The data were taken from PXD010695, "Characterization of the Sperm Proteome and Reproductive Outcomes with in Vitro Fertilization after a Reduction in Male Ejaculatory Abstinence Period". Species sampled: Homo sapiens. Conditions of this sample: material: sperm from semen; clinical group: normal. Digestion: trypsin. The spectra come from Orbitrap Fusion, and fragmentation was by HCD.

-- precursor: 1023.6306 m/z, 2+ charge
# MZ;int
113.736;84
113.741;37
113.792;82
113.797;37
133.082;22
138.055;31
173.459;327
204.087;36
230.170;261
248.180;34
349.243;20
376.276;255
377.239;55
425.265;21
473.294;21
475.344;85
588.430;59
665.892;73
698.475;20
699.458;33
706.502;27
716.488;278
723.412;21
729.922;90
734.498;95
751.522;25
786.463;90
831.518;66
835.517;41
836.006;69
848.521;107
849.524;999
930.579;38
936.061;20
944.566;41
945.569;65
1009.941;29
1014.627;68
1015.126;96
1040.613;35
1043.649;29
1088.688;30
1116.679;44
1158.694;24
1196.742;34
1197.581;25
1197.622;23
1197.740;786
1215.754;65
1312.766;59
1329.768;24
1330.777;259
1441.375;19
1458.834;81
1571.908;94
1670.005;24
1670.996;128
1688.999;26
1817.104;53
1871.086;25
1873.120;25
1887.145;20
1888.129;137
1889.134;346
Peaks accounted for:
- y1+ +K(tmt), 376.276
- y2+ +V, 475.344
- y3+ +L, 588.430
- y4+ +Q, 716.488
- y5+ +D, 831.518
- y6+ +V, 930.579
- y9+ +PGL, 1197.740
- y10+ +D, 1312.766
- y11++ +K(tmt), 835.517
- b1+ +(tmt)-F, 377.239
- b2+ +K(tmt), 734.498
- b3+ +D, 849.524
- b6+ +PGL, 1116.679
- b7+ +V, 1215.754
- b8+ +D, 1330.777
- b8++, 665.892
- b9+ +Q, 1458.834
- b9++, 729.922
- b10+ +L, 1571.908
- b10++, 786.463
- b11+ +V, 1670.996
- b11++, 836.006
- y4-H2O+, 698.475
- y4-NH3+, 699.458
- a1+, 349.243
- a2+, 706.502
- a6+, 1088.688
- prec-H2O++, 1014.627
- prec-NH3++, 1015.126
- K(tmt)D internal, 473.294
- cleaved tag, 230.170
Suggested sequence: (tmt)-FK(tmt)DPGLVDQLVK(tmt)
Certainty: 0.99
Competing matches: none found
Mods: a TMT 6/10/11-plex tag on the N-terminus, a TMT 6/10/11-plex tag on K2 and a TMT 6/10/11-plex tag on K12; Chemical formula: C87[13C]12H163N18[15N]3O24; Calculated mass: 2045.2493 Da; Intensity explained: 70%; From protein: Serine--tRNA ligase, cytoplasmic (SARS1, P49591)